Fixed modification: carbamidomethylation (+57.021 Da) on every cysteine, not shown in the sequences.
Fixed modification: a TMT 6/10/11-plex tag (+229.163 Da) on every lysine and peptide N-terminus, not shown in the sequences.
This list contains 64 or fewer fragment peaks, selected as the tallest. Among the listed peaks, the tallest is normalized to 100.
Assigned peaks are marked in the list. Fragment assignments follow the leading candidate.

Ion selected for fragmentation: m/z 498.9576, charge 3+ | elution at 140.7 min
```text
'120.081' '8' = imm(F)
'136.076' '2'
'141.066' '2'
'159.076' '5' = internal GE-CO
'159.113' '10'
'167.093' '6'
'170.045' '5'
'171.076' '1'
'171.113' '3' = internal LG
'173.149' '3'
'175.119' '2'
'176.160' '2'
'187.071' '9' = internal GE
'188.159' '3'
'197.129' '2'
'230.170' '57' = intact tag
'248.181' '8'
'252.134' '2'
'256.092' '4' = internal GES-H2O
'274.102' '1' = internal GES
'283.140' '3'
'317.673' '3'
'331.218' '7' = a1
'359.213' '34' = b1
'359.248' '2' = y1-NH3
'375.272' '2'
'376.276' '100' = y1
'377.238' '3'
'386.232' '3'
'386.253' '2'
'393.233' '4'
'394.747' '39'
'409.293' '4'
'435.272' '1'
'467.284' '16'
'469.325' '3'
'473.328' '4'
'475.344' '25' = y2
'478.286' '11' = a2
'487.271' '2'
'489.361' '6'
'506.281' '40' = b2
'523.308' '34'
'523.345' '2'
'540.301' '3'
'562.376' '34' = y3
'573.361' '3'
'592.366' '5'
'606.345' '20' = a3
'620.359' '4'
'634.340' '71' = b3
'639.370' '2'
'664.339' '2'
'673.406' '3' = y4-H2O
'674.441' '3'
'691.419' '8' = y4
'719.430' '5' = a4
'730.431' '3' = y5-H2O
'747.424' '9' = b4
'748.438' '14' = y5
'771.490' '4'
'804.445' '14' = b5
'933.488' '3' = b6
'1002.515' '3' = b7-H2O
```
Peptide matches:
1) EFQLGESVK (0.99)
Elemental formula: C62[13C]8H113N13[15N]2O20; Theoretical neutral mass: 1493.8495 Da; Mass error: +1.0 ppm; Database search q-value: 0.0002

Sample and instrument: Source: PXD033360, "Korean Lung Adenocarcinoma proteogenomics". The sample is from Homo sapiens. Experimental condition: material: lung tissue; clinical group: never-smoker lung adenocarcinoma without EGFR or ALK alteration; extract: tryptic peptides, high-pH reversed-phase fraction, global proteome; fraction: 16. Enzymatic digestion was performed using trypsin. The instrument was Q Exactive, and the fragmentation method was HCD.